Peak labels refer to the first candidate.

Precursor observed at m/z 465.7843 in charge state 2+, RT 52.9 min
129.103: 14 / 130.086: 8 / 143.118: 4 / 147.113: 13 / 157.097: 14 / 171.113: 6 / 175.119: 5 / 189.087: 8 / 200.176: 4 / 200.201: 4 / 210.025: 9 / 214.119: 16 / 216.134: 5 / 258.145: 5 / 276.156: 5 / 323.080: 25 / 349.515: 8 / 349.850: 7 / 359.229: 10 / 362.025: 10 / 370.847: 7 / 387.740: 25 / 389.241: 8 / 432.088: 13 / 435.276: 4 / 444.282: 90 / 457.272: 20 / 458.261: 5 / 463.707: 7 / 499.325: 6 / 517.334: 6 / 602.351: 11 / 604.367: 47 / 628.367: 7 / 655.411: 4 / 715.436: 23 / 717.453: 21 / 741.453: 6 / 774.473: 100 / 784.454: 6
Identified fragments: a1 at 129.103, y1-NH3 at 130.086, internal GL-CO at 143.118, y1 at 147.113, b1 at 157.097, internal GL at 171.113, b2 at 214.119, internal SK at 216.134, y2-H2O at 258.145, y2 at 276.156, y6++ at 359.229, y7++ at 387.740, y3 at 389.241, p-NH3++ at 457.272, internal SKLE at 458.261, y4-H2O at 499.325, y4 at 517.334, y5 at 604.367, b6 at 655.411, y6 at 717.453, y7 at 774.473, b7 at 784.454
Candidate peptides:
1. (carb)-LGLSKLEK, strong, 85%
Theoretical neutral mass: 929.5546 Da
Matched intensity: 59%
Backbone bonds with an ion: 7 of 7
Organism: Dehalococcoides mccartyi
Observed mass: 929.554 Da
Residues the ladder does not order: none

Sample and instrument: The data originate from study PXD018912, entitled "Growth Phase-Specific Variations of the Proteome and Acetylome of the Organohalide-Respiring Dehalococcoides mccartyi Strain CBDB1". The sample was sourced from Dehalococcoides mccartyi CBDB1. Digestion enzyme: trypsin.